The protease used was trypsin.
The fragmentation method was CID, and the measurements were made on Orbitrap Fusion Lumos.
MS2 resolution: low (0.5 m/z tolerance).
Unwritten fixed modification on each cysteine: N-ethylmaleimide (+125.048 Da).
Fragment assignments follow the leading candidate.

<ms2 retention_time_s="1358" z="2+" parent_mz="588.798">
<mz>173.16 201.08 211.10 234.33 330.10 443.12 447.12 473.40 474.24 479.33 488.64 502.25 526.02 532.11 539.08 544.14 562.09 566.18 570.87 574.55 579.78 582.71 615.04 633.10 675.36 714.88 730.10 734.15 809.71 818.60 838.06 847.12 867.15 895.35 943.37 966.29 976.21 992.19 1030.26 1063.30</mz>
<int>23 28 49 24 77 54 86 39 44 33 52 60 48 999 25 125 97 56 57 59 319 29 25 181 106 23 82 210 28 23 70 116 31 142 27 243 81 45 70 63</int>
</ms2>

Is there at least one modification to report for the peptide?
None.

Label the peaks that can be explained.
y4 = 447.12, y5 +D = 562.09, y6 +I = 675.36, y8 +GY = 895.35, y9 +A = 966.29, y10 +P = 1063.30, y10++ = 532.11, b2 +IP = 211.10, b5 +AGY = 502.25, b6 +I = 615.04, b7 +D = 730.10, b10 +AND = 1030.26, y5-H2O = 544.14, precursor-H2O++ = 579.78

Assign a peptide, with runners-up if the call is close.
{"IPAGYIDANDK": "confident, 99%"}

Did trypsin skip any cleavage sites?
Zero missed sites.